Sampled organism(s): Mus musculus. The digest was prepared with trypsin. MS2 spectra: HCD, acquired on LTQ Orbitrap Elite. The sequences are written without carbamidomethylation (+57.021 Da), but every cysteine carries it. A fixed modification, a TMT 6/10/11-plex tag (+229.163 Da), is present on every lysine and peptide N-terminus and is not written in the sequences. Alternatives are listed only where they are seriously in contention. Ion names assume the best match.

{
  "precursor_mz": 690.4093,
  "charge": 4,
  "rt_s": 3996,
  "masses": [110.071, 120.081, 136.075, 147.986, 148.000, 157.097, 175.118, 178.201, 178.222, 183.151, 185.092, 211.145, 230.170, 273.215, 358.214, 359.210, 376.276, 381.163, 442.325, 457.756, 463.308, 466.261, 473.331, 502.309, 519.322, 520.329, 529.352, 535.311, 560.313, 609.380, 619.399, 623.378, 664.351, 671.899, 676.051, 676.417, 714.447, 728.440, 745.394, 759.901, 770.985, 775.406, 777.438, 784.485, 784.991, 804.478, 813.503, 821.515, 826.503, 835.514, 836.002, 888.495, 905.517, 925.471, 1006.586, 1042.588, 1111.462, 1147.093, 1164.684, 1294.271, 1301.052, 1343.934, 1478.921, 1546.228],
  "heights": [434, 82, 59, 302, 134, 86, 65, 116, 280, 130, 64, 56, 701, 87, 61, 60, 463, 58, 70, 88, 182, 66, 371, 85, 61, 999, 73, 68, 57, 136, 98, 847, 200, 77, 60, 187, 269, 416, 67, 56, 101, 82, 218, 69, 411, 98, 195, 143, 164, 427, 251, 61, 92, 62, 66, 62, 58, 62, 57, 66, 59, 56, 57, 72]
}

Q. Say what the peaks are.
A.
ion	m/z
y1+	376.276
y2+	463.308
y3+	520.329
y4+	619.399
y5+	676.417
y7+	804.478
y8+	905.517
b1+	359.210
b5+	775.406
b6+	888.495
b7++	623.378
b8++	671.899
b9++	728.440
b10++	784.991
b11++	835.514
b15++	1006.586
y3-H2O+	502.309
b11-H2O++	826.503
internal-GV	157.097
internal-PI-CO	183.151
internal-PS	185.092
internal-PI	211.145
cleaved tag	230.170

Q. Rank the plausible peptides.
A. EELSSLKPILTPSTGAGVGSK
Match confidence: 99%
Competing matches: none

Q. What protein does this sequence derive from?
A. Collagen alpha-3(VI) chain (Col6a3, E9PWQ3), residues 1208 to 1228.

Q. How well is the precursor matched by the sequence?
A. Referenced to the computed m/z of 690.4097, the error is -0.6 ppm.

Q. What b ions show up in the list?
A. b1, b5, b6, b7, b8, b9, b10, b11 and b15.